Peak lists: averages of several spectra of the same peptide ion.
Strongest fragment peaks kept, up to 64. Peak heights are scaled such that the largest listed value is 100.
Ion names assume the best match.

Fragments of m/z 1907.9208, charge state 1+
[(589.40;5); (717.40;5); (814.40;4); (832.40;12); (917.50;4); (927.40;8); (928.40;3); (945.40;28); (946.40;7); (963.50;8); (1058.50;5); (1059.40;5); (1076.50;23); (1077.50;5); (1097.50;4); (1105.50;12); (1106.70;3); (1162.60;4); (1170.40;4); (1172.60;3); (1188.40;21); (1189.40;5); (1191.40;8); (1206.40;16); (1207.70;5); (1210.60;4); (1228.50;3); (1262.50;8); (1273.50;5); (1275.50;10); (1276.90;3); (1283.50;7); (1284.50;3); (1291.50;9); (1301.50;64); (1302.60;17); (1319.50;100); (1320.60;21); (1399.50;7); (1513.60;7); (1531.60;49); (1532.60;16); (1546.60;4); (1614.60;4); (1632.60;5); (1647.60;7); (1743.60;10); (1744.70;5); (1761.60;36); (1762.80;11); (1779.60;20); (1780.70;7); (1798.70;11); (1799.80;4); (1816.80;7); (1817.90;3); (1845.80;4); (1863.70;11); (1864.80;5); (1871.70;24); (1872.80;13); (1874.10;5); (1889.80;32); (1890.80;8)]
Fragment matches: y8 (963.50), y9 (1076.50), y11 (1262.50), y13 (1546.60), b7 (832.40), b9 (1105.50), b10 (1206.40), b11 (1319.50), b13 (1531.60), b15 (1761.60), b8-H2O (927.40), b10-H2O (1188.40), b11-H2O (1301.50), b13-H2O (1513.60), b15-H2O (1743.60), a11 (1291.50), b8 or y8-H2O (945.40), precursor-H2O (1889.80), b8-H2O isotope (928.40), y9 isotope (1077.50), b9 isotope (1106.70), b10-H2O isotope (1189.40), b11-H2O isotope (1302.60), b11 isotope (1320.60), b13 isotope (1532.60), b15-H2O isotope (1744.70)
Peptide call: LFTFHADIC[Carbamidomethyl]TLPDTEK (99%)
Modified residues: carbamidomethylation on C9
Calculated monoisotopic mass: 1906.9135 Da
Matched intensity: 67%
Species: Bos taurus

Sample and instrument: Sample: Bos taurus. The experiment used CID for fragmentation. Low-resolution MS/MS; allow 0.5 m/z on fragment masses.